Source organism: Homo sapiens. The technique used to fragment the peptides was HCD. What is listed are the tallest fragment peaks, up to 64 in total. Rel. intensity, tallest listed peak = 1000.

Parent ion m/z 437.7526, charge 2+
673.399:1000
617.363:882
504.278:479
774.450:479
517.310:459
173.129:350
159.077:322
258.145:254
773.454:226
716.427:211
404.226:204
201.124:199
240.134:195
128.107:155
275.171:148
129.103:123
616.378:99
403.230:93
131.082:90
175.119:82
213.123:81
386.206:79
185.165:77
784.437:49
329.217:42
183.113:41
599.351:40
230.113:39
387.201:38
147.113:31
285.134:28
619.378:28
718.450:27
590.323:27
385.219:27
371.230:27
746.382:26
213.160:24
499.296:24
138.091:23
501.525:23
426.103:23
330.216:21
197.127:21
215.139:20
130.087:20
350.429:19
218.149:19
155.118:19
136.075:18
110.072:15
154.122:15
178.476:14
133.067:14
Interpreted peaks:
147.113 y(1) +K
218.149 y(2) +A
275.171 y(3) +G
403.230 y(4) +Q
504.278 y(5) +T
617.363 y(6) +I
716.427 y(7) +V
773.454 y(8) +G
159.077 b(2) +TG
258.145 b(3) +V
371.230 b(4) +I
129.103 y(1)-H2O
130.087 y(1)-NH3
201.124 y(2)-NH3
385.219 y(4)-H2O
386.206 y(4)-NH3
599.351 y(6)-H2O
240.134 b(3)-H2O
131.082 a(2)
185.165 VI-CO internal
197.127 IT-H2O internal
213.160 VI internal
215.139 IT internal
230.113 TQ internal
Suggested sequence: TGVITQGAK
Probability correct: 0.99
Molecular formula: C37H67N11O13 | Theoretical neutral mass: 873.4920 Da | Intensity explained: 51% | Bond coverage: 8 of 8 | Order not shown by the fragments: none